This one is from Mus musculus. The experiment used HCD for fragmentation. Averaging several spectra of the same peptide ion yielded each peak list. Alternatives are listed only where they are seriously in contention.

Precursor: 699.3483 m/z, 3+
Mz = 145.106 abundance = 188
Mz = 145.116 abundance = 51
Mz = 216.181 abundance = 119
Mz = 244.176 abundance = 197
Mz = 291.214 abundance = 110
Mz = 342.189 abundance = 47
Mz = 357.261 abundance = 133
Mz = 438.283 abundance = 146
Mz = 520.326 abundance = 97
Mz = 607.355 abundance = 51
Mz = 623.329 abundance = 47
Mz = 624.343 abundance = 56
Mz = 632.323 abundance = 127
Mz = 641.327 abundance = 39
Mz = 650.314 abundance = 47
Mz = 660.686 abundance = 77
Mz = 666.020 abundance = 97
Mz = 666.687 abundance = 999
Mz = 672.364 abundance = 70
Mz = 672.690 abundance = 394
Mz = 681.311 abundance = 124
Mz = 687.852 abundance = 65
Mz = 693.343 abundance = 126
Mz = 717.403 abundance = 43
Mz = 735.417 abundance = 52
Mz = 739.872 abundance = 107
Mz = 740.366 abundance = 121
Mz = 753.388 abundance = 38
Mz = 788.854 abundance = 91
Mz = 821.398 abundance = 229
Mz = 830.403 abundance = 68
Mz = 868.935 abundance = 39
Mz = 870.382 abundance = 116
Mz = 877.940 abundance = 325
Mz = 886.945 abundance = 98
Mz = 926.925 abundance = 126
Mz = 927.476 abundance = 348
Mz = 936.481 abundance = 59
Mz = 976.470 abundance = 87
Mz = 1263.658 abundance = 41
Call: [iTRAQ4plex]-VIYSQPSTRS[Phospho]EGEFK[iTRAQ4plex] (tentative); else [iTRAQ4plex]-VIYSQPS[Phospho]TRSEGEFK[iTRAQ4plex] (speculative); else [iTRAQ4plex]-VIYSQPST[Phospho]RSEGEFK[iTRAQ4plex] (speculative)
Positional isomers that this scan does not fully resolve.
Source protein: Junctional adhesion molecule A (F11r, O88792)
Location: 279-293
Taxon: Mus musculus
Assignments for the leading candidate:
Mz = 145.106 abundance = 188 label = whole tag
Mz = 145.116 abundance = 51 label = unknown
Mz = 216.181 abundance = 119 label = a1
Mz = 244.176 abundance = 197 label = b1
Mz = 291.214 abundance = 110 label = y1
Mz = 342.189 abundance = 47 label = unknown
Mz = 357.261 abundance = 133 label = b2
Mz = 438.283 abundance = 146 label = y2
Mz = 520.326 abundance = 97 label = b3
Mz = 607.355 abundance = 51 label = b4
Mz = 623.329 abundance = 47 label = b10-H3PO4++
Mz = 624.343 abundance = 56 label = y4
Mz = 632.323 abundance = 127 label = y10-H3PO4++
Mz = 641.327 abundance = 39 label = unknown
Mz = 650.314 abundance = 47 label = unknown
Mz = 660.686 abundance = 77 label = unknown
Mz = 666.020 abundance = 97 label = unknown
Mz = 666.687 abundance = 999 label = p-H3PO4+++
Mz = 672.364 abundance = 70 label = unknown
Mz = 672.690 abundance = 394 label = unknown
Mz = 681.311 abundance = 124 label = y10++
Mz = 687.852 abundance = 65 label = b11-H3PO4++
Mz = 693.343 abundance = 126 label = p-H2O+++
Mz = 717.403 abundance = 43 label = b5-H2O
Mz = 735.417 abundance = 52 label = b5
Mz = 739.872 abundance = 107 label = y12-H3PO4++
Mz = 740.366 abundance = 121 label = y12-H3PO4++ isotope
Mz = 753.388 abundance = 38 label = y5
Mz = 788.854 abundance = 91 label = y12++
Mz = 821.398 abundance = 229 label = unknown
Mz = 830.403 abundance = 68 label = unknown
Mz = 868.935 abundance = 39 label = unknown
Mz = 870.382 abundance = 116 label = y13++
Mz = 877.940 abundance = 325 label = y14-H3PO4++
Mz = 886.945 abundance = 98 label = unknown
Mz = 926.925 abundance = 126 label = y14++
Mz = 927.476 abundance = 348 label = unknown
Mz = 936.481 abundance = 59 label = unknown
Mz = 976.470 abundance = 87 label = unknown
Mz = 1263.658 abundance = 41 label = y10-H3PO4